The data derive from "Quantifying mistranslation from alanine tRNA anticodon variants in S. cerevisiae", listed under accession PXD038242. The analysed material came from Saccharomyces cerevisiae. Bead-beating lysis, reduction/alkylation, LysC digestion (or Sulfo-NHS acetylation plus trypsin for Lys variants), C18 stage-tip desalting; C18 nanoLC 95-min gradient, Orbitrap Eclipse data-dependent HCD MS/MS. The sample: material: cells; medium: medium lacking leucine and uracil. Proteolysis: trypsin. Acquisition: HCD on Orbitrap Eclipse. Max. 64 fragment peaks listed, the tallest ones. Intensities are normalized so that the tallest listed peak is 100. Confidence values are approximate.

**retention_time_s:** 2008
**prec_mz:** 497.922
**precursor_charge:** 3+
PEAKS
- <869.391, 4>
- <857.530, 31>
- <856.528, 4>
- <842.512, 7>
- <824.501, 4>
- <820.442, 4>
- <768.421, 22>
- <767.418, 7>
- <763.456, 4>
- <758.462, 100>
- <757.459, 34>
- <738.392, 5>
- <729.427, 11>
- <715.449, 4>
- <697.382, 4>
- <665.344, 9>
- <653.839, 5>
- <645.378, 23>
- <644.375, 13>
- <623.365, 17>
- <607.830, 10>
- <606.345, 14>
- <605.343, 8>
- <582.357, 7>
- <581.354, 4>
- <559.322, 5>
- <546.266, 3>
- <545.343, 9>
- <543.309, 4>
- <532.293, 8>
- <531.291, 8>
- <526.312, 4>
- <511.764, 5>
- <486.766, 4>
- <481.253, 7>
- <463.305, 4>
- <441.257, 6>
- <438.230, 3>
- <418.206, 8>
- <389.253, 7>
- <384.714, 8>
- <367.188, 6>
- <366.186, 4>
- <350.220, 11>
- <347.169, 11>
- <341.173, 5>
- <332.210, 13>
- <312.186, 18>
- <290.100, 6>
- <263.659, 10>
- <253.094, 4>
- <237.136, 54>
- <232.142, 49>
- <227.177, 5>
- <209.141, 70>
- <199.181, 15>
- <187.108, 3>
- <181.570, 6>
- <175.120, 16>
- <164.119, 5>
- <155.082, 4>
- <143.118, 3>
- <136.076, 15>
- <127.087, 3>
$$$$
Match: GGAGNIFHDPHLTR
Conf.: 90%
Modified residues: none | Explained intensity: 12% | Bonds covered: 8 of 13 | Protein match: Protein PAR32 (PAR32, Q12515) | Location: 73-86 | Protein's organism: Saccharomyces cerevisiae | Neutral mass: 1490.744 Da
Peak annotations: y1+ at 175.120, y4++ at 263.659, y5++ at 312.186, y3+ at 389.253, y7++ at 438.230, y8++ at 511.764, y4+ at 526.312, y5+ at 623.365, y11++ at 653.839, y6+ at 738.392, b9+ at 869.391